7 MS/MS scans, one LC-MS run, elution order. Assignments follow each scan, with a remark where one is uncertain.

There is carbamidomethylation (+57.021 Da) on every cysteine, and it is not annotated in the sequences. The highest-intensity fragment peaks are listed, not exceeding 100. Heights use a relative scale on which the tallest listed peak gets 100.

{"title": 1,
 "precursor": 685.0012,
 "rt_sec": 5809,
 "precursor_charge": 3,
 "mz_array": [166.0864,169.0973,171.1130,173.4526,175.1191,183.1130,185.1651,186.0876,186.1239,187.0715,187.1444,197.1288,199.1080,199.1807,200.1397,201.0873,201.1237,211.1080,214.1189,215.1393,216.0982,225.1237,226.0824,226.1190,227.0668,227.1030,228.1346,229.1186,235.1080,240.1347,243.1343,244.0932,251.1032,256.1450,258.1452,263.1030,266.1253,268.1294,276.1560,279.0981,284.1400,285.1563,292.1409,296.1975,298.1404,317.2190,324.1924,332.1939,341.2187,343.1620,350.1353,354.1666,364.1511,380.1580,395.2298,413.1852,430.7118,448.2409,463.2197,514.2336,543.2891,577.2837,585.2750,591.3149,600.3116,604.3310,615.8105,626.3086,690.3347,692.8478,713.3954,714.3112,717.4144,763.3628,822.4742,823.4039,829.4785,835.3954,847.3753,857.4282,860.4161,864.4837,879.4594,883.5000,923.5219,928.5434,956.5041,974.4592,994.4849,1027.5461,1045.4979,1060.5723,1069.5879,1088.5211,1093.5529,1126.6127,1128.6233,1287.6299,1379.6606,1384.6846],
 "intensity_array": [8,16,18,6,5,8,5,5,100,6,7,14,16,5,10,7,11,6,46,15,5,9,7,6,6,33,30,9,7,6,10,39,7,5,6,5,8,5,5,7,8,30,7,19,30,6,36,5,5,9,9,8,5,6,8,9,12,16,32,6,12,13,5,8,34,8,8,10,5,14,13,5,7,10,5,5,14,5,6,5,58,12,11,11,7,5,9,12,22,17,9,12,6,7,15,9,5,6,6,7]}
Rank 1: NVAVFDTAFHQTMKPEAF 90%
Calculated monoisotopic mass: 2051.9775 Da
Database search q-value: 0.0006
Species: Fusobacterium nucleatum
Measured neutral mass: 2051.982 Da
Peptide ends: one end was not made by the enzyme
Marked peaks:
y1	166.0864
y4	463.2197
y5	591.3149
y7	823.4039
y9	1088.5211
y14^2	835.3954
b2	214.1189
b3	285.1563
b3-17	268.1294
a2	186.1239
int(PEA)	298.1404
int(FDT)	364.1511

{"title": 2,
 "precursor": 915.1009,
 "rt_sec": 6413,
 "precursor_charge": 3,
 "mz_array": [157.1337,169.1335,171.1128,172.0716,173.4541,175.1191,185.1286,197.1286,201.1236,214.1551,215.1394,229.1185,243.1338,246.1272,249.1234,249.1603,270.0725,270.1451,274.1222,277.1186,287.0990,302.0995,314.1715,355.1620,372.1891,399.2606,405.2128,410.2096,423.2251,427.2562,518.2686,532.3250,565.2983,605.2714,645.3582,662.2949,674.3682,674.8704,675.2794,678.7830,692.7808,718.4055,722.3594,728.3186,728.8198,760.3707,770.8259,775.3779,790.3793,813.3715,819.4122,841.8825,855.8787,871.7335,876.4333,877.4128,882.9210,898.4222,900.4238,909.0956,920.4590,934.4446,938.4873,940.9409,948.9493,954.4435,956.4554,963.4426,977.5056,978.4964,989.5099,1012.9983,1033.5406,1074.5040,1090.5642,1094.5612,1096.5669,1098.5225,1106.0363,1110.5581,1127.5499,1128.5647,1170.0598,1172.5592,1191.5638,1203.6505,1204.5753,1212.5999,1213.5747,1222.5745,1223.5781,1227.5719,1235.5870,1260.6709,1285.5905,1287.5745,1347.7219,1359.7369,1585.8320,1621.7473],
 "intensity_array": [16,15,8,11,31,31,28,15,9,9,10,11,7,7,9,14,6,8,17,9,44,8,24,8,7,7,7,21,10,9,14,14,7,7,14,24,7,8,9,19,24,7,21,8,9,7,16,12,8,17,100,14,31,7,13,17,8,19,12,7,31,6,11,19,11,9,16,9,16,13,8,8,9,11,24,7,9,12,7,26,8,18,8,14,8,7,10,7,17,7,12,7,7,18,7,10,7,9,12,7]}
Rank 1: ICSENAIFGQPEVGLGITPGFGGTQR, carrying a calcium ion in place of two protons (+37.947 Da) at an undetermined site 90%
Species: Fusobacterium nucleatum
Measured neutral mass: 2742.281 Da
Marked peaks:
y1	175.1191
y5	518.2686
y7	722.3594
y8	819.4122
y8^2	410.2096
y9	920.4590
y10	1033.5406
y11	1090.5642
y12	1203.6505
y13	1260.6709
y14	1359.7369
y22^2	1127.5499
y24^2	1235.5870
b2	274.1222
b6	675.2794
a2	246.1272
p-18^3	909.0956

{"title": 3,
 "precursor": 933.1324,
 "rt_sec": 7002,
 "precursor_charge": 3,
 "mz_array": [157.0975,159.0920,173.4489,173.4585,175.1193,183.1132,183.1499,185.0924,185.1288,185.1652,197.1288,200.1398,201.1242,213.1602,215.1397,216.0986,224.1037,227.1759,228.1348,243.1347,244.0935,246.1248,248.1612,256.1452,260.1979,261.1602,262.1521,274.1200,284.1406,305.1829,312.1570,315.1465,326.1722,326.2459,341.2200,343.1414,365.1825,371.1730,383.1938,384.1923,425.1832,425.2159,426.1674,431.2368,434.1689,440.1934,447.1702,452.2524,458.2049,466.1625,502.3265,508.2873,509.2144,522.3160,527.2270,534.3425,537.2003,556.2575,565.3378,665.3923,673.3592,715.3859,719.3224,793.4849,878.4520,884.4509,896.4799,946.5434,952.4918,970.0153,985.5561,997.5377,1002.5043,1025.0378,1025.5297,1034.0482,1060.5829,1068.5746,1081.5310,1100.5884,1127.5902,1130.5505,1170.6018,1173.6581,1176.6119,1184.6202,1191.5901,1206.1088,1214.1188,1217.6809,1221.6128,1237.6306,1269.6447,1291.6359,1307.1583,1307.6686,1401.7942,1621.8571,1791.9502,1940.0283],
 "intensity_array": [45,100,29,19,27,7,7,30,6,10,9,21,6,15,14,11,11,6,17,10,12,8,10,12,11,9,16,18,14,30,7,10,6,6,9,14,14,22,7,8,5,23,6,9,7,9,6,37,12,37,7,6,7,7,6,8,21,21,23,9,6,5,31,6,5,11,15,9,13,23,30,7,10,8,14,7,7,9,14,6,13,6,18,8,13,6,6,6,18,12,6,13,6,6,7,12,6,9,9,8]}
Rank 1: NEAILLTQAFDEM[Oxidation]LGQQYANVQQR picked at isotope +1 45%; alternatively LETNNVYANAVYLM[Oxidation]YGKLVEAYSR 5%
Measured neutral mass: 2796.375 Da (M+1 peak)
Marked peaks under the best match:
y1	175.1193
y3	431.2368
y6	715.3859
y7	878.4520
y10	1191.5901
b2	244.0935
a2	216.0986

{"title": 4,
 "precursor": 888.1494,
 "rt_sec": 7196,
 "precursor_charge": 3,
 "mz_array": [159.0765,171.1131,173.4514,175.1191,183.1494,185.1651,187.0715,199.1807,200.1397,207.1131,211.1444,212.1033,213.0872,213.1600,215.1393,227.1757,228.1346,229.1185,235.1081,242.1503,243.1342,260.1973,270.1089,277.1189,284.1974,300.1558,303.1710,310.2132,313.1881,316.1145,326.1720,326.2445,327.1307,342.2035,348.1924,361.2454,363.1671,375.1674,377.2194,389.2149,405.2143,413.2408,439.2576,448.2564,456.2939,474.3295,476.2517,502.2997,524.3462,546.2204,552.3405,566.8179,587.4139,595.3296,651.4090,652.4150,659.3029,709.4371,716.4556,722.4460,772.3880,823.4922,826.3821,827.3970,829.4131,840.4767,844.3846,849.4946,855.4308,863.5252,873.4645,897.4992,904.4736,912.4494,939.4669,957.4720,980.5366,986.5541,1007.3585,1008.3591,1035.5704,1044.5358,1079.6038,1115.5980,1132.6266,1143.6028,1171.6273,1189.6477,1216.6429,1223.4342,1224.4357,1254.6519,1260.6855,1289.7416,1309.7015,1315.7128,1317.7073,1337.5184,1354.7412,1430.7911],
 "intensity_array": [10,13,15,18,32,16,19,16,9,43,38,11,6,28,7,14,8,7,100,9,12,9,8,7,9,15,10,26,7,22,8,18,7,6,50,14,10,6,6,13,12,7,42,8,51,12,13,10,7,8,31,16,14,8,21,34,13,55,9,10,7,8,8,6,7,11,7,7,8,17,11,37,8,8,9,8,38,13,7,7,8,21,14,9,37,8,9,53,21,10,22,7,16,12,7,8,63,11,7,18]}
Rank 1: PLVEIVATGTGGVDPLVM[Oxidation]GMGPVPAIR 99%
Calculated monoisotopic mass: 2661.4234 Da
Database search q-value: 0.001
Species: Fusobacterium nucleatum
Measured neutral mass: 2661.426 Da
Marked peaks:
y1	175.1191
y4	456.2939
y6	652.4150
y7	709.4371
y8	840.4767
y9	897.4992
y10	1044.5358
y11	1143.6028
b2	211.1444
b3	310.2132
b4	439.2576
b5	552.3405
b6	651.4090
b7	722.4460
b8	823.4922
b14	1309.7015
y10-64	980.5366
y11-64	1079.6038
y13-64	1289.7416
a2	183.1494
a5	524.3462
int(IVA)	284.1974
int(DPL)	326.1720
int(LVE)	342.2035
int(EIVA)	413.2408

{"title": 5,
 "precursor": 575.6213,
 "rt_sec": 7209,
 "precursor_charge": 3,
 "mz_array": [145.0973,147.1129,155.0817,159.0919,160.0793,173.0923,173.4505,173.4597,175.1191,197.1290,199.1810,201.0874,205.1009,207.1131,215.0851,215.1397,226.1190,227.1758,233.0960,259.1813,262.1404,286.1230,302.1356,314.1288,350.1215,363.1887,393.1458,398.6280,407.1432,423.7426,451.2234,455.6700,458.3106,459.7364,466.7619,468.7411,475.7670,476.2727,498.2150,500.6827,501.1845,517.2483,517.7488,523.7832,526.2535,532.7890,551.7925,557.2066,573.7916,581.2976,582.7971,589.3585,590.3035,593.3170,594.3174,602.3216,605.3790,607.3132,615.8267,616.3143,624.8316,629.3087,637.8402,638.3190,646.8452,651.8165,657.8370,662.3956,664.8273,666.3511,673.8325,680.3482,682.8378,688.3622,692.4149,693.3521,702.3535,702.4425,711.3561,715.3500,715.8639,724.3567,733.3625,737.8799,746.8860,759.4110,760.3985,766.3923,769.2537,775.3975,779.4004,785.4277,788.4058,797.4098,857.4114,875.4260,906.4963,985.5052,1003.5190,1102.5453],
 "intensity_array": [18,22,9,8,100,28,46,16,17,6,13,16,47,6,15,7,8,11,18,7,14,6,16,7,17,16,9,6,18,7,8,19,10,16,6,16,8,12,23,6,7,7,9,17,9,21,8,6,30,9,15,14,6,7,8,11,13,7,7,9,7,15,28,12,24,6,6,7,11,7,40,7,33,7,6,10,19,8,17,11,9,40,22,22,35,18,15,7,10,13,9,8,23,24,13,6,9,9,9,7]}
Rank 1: not identified
Measured neutral mass: 1723.842 Da

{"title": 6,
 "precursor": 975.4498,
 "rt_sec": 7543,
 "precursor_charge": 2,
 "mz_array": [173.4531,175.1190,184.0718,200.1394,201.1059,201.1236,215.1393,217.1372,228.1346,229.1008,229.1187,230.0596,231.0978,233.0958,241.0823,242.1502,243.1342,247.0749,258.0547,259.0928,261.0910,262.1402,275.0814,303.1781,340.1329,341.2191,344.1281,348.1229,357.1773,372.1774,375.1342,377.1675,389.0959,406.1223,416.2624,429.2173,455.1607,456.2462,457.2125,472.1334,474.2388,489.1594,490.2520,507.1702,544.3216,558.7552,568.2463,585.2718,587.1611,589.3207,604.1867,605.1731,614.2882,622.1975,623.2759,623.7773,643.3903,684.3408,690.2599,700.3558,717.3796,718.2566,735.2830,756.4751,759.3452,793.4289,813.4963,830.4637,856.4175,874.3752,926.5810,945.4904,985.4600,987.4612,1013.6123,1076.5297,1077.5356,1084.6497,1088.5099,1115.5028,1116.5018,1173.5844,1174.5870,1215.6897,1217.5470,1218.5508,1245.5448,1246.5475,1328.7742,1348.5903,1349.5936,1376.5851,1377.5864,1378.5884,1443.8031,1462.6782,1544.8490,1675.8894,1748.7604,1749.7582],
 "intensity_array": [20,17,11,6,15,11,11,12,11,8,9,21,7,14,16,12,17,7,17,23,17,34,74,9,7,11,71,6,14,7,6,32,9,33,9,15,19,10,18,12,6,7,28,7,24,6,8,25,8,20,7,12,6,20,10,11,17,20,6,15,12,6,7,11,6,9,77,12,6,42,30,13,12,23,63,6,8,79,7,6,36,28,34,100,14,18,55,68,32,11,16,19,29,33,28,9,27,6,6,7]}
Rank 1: EEM[Oxidation]IEEPMDIQVIDDK 90%
Calculated monoisotopic mass: 1948.8646 Da
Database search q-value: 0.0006
Species: Fusobacterium nucleatum
Measured neutral mass: 1948.885 Da
Peptide ends: one end was not made by the enzyme
Marked peaks:
y2	262.1402
y3	377.1675
y4	490.2520
y5	589.3207
y6	717.3796
y7	830.4637
y8	945.4904
y9	1076.5297
y10	1173.5844
b2	259.0928
y6-17	700.3558
b2-18	241.0823
a2	231.0978
y9 M+1	1077.5356
y10 M+1	1174.5870

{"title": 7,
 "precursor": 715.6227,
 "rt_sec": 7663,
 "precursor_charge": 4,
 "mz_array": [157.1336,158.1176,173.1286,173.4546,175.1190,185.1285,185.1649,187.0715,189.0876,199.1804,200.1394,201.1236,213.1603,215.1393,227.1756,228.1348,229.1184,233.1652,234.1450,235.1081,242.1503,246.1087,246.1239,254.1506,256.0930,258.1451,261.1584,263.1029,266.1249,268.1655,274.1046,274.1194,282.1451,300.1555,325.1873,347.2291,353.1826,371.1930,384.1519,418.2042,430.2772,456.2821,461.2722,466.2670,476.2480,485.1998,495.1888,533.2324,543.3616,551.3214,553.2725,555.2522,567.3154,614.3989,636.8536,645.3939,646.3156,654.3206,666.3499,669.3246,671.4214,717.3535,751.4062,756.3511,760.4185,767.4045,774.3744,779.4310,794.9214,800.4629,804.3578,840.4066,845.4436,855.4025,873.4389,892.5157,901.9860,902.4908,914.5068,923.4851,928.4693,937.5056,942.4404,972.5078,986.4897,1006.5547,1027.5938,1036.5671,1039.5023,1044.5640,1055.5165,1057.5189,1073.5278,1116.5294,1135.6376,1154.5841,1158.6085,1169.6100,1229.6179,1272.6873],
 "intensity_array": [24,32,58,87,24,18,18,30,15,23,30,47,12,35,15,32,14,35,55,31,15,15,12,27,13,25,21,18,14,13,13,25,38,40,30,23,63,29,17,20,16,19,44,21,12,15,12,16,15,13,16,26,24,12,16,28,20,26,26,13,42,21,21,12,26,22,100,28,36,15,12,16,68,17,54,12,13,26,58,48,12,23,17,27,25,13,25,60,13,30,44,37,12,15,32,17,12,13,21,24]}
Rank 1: EGLALTN[Deamidated]GTQALTSTGAHVLYDAINLSK 90%
Calculated monoisotopic mass: 2858.4662 Da
Species: Fusobacterium nucleatum
Measured neutral mass: 2858.462 Da
Marked peaks:
y2	234.1450
y3	347.2291
y4	461.2722
y6	645.3939
y7	760.4185
y8	923.4851
y9	1036.5671
y10	1135.6376
y11	1272.6873
y11^2	636.8536
y14^2	751.4062
y15^2	794.9214
y16^2	845.4436
y17^2	901.9860
y18^2	937.5056
b2	187.0715
b3	300.1555
b4	371.1930
b11	1057.5189
b3-18	282.1451
b4-18	353.1826
b5-18	466.2670
b6-18	567.3154
b9-18	840.4066
b11-18	1039.5023
int(GLA)	242.1503
int(STG)	246.1087
int(TN[Deamidated]G-18)	256.0930
int(GAH)	266.1249
int(TN[Deamidated]G)	274.1046
y17^2 M+1	902.4908

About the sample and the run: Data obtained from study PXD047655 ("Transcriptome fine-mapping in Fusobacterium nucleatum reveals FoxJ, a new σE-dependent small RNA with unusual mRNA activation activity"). Sample: Fusobacterium nucleatum subsp. nucleatum ATCC 23726. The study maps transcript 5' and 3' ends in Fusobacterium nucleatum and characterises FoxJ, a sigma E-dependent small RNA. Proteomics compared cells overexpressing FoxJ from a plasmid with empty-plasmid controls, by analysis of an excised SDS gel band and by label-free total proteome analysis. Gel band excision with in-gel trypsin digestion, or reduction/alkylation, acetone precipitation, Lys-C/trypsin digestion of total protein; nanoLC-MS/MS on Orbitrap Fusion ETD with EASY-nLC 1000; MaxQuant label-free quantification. Conditions of this sample: strain: ATCC 23726; material: cells; genome: NZ_CP028109.1. Peptides were produced with trypsin as the protease. Instrument used: Orbitrap Fusion. Fragmentation used: HCD.